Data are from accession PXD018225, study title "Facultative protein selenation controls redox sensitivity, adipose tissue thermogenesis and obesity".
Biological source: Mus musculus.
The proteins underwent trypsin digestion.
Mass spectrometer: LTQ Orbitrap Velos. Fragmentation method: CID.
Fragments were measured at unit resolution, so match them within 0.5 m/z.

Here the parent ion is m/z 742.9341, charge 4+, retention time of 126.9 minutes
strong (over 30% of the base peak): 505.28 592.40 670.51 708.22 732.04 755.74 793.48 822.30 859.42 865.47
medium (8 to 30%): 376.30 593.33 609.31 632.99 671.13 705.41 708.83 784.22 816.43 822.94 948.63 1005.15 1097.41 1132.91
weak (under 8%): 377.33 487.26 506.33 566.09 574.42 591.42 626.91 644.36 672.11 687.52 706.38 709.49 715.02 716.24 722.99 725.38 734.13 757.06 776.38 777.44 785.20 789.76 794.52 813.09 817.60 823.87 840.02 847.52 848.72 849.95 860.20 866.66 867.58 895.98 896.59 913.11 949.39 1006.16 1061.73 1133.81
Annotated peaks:
y1 376.30
y2 505.28
y3 592.40
y4 705.41
y5 776.38
y6 847.52
b3 609.31
b11++ 913.11
b12++ 948.63
b12+++ 632.99
b13++ 1005.15
b13+++ 670.51
b14+++ 708.22
b15++ 1097.41
b15+++ 732.04
b16++ 1132.91
b16+++ 755.74
b17+++ 793.48
b18+++ 822.30
b19+++ 865.47
y2-H2O 487.26
y3-H2O 574.42
b3-H2O 591.42
y1 13C 377.33
y2 13C 506.33
y3 13C 593.33
y4 13C 706.38
y5 13C 777.44
Call: (tmt)-HLEEVLEMK(tmt)QEALLAAISEK(tmt) (confident)
Modifications: a TMT 6/10/11-plex tag on the N-terminus, a TMT 6/10/11-plex tag on K9 and a TMT 6/10/11-plex tag on K20 | Theoretical neutral mass: 2967.6923 Da | Share of listed intensity explained: 75% | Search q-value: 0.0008 | Protein match: ELKS/Rab6-interacting/CAST family member 1 (Erc1, Q99MI1) | Observed mass: 2967.707 Da | Stretches of unproven order: H1-E3, E4-E11